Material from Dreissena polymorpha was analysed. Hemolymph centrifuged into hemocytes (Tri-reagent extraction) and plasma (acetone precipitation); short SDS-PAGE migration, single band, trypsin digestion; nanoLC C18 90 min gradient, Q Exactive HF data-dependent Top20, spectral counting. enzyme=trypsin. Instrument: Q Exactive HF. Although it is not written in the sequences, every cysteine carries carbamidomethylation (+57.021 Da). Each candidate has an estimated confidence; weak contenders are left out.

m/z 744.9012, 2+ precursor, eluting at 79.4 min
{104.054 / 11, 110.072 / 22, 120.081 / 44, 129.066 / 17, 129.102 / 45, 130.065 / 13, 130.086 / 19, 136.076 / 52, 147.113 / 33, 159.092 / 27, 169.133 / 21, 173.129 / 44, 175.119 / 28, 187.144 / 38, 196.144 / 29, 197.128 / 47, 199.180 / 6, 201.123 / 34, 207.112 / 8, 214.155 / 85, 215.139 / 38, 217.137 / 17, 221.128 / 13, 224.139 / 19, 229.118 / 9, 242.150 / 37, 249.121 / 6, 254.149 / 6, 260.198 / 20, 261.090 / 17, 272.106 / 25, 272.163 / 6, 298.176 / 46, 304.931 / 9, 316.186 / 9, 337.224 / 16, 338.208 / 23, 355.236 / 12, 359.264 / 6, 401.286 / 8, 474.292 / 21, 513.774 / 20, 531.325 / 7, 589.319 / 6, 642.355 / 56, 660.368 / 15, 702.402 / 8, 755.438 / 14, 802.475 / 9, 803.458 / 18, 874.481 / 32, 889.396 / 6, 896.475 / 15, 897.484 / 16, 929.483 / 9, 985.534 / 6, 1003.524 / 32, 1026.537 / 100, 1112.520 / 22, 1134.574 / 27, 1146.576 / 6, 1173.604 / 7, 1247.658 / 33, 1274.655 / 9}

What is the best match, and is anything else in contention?
1. QILMEATLN[Deamidated]DVIK (confident)

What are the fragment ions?
m/z 104.05: immonium M
m/z 129.10: y1-H2O
m/z 130.09: y1-NH3
m/z 147.11: y1
m/z 214.16: a2
m/z 224.14: b2-H2O
m/z 242.15: b2
m/z 260.20: y2
m/z 337.22: b3-H2O
m/z 338.21: b3-NH3
m/z 355.24: b3
m/z 359.26: y3
m/z 474.29: y4
m/z 589.32: y5
m/z 702.40: y6
m/z 803.46: y7
m/z 874.48: y8
m/z 985.53: y9-H2O
m/z 1003.52: y9
m/z 1112.52: b10-H2O
m/z 1134.57: y10
m/z 1247.66: y11

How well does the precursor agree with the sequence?
m/z calculated: 744.9025. Resulting error: -1.8 ppm.